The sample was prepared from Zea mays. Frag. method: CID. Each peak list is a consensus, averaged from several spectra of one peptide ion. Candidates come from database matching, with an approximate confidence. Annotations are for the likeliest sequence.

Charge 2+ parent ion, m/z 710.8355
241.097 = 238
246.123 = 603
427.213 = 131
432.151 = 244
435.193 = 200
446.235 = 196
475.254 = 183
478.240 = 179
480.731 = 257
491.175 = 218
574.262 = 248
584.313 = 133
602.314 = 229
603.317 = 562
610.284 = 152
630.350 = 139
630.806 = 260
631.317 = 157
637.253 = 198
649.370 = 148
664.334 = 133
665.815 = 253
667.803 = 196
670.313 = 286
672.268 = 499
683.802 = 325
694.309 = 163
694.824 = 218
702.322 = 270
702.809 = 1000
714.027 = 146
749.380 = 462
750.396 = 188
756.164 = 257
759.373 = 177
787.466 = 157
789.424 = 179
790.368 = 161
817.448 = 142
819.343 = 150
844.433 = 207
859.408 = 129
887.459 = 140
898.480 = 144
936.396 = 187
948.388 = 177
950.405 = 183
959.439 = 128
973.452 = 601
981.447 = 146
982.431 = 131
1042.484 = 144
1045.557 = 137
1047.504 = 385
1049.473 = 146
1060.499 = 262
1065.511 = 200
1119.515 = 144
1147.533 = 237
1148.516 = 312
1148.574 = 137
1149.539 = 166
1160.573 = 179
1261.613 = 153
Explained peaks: 602.314 y5; 749.380 y6; 973.452 y8; 1060.499 y9; 1147.533 y10; 574.262 y10++; 630.806 y11++; 672.268 b6; 819.343 b7; 584.313 y5-H2O; 478.240 y8-H2O++; 1042.484 y9-H2O; 246.123 a2; 702.322 parent-NH3++; 446.235 int. FQVA; 631.317 y11++ isotope; 750.396 y6 isotope
Peptide matches:
1. C[Carbamidomethyl]LSSSHFQVAER (confidence 99%)
Modified residues: carbamidomethylation on C1
Molecular formula: C59H93N19O20S
Calculated mass: 1419.6565 Da
Explained intensity: 33%
Bond coverage: 6 of 11
Order taken from the database: S5-H6, Q8-R12